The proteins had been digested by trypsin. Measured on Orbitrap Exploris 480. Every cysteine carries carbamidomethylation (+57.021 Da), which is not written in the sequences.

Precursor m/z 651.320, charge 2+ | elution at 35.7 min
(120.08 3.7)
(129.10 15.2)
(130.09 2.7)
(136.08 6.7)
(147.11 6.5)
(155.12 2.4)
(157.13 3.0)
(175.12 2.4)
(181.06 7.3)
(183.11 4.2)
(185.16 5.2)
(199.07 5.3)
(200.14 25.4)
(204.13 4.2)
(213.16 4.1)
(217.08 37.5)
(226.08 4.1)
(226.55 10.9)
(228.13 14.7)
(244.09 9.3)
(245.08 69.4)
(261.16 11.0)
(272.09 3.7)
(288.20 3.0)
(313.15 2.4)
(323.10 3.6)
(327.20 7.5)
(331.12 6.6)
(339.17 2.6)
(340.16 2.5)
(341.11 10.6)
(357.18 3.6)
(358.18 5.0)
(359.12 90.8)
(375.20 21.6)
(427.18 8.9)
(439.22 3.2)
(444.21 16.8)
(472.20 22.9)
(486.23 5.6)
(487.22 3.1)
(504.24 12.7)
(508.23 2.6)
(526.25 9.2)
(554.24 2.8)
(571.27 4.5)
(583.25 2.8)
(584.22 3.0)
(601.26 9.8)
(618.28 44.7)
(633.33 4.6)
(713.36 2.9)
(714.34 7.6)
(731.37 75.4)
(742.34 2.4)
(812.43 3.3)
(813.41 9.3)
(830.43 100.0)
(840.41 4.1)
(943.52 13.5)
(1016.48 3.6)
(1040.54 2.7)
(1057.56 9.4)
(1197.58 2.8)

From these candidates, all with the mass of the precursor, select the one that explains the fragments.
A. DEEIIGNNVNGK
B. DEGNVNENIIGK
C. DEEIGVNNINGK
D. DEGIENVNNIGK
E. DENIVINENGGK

Answer: E

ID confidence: confident
Identified fragments:
- 147.11: y_1
- 204.13: y_2
- 261.16: y_3
- 375.20: y_4
- 504.24: y_5
- 618.28: y_6
- 731.37: y_7
- 830.43: y_8
- 943.52: y_9
- 1057.56: y_10
- 245.08: b_2
- 359.12: b_3
- 472.20: b_4
- 571.27: b_5
- 129.10: y_1-H2O
- 130.09: y_1-NH3
- 486.23: y_5-H2O
- 487.22: y_5-NH3
- 601.26: y_6-NH3
- 713.36: y_7-H2O
- 714.34: y_7-NH3
- 812.43: y_8-H2O
- 813.41: y_8-NH3
- 1040.54: y_10-NH3
- 341.11: b_3-H2O
- 554.24: b_5-NH3
- 217.08: a_2
- 331.12: a_3
- 444.21: a_4
- 185.16: internal-IV-CO
- 200.14: internal-NI-CO
- 213.16: internal-IV
- 226.08: internal-EN-H2O
- 228.13: internal-NI
- 244.09: internal-EN
- 327.20: internal-NIV
- 339.17: internal-ENI-H2O
- 357.18: internal-ENI